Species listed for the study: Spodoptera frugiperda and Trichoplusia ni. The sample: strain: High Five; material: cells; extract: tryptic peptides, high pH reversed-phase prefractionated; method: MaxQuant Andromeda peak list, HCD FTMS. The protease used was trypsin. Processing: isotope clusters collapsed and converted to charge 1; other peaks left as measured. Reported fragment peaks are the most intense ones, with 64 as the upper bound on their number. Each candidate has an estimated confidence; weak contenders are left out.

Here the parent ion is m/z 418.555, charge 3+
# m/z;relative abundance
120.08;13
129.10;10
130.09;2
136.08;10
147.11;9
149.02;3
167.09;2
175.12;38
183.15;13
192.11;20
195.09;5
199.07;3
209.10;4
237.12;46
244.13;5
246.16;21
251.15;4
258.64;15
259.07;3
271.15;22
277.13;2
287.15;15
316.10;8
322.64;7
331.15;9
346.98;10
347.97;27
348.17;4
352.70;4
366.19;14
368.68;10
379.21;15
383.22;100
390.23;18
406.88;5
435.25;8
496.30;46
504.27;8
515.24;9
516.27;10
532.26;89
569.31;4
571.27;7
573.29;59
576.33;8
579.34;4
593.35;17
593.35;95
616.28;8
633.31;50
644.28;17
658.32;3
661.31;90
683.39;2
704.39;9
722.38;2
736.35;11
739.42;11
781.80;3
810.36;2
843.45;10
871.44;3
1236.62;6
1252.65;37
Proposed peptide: RNFNEPIHAR
ID confidence: 99%
Other candidates: nothing close
Elemental formula: C54H84N20O15
Calculated monoisotopic mass: 1252.6425 Da
Explained intensity: 63%
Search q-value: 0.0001
Observed mass: 1252.643 Da
Order taken from the database: R1-N2, F3-N4
Annotation: 120.08: immonium F, 175.12: y1, 192.11: y3 2+, 209.10: internal HA, 246.16: y2, 251.15: internal IH, 271.15: b2, 322.64: b5-NH3 2+, 331.15: b5 2+, 352.70: y6-H2O 2+, 366.19: y3-NH3, 383.22: y3, 390.23: a3, 496.30: y4, 504.27: a4, 515.24: b4-NH3, 532.26: b4, 576.33: y5-NH3, 593.35: y5, 633.31: a5, 644.28: b5-NH3, 661.31: b5, 704.39: y6-H2O, 843.45: a7, 871.44: b7